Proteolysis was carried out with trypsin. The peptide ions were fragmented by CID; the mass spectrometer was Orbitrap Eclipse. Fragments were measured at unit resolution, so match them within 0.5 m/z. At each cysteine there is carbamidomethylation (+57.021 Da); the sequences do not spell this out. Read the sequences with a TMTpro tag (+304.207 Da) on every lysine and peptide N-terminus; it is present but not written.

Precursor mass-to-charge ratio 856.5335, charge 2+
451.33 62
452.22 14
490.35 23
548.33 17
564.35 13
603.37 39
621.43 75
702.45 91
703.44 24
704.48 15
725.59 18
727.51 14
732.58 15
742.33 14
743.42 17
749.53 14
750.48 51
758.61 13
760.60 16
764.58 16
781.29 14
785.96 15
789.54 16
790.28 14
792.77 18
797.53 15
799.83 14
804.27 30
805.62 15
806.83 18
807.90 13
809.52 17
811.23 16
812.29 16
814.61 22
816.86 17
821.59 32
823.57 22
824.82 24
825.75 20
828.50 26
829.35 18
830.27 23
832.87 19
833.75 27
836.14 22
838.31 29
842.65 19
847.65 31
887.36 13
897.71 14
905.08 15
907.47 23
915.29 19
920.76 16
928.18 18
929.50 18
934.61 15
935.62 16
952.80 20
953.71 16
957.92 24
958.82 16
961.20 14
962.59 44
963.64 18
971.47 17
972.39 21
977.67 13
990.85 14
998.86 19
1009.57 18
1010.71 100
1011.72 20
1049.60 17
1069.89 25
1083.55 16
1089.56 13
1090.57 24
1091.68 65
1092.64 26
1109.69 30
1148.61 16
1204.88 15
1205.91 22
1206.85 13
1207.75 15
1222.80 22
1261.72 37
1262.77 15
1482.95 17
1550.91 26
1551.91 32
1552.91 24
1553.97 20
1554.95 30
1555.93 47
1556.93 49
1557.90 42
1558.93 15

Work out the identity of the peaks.
451.33 [y1 +K] | 564.35 [y2 +L] | 621.43 [y3 +G] | 750.48 [y4 +E] | 1010.71 [y6 +FL] | 1109.69 [y7 +V] | 1222.80 [y8 +L] | 490.35 [b2 +GQ] | 603.37 [b3 +L] | 702.45 [b4 +V] | 962.59 [b6 +FL] | 1091.68 [b7 +E] | 1148.61 [b8 +G] | 1261.72 [b9 +L] | 847.65 [precursor-18^2] | 452.22 [y1 isotope] | 703.44 [b4 isotope] | 963.64 [b6 isotope] | 1011.72 [y6 isotope] | 1262.77 [b9 isotope]

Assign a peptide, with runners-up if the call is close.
{"GQLVFLEGLK": "99%"}

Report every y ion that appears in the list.
y1, y2, y3, y4, y6, y7 and y8.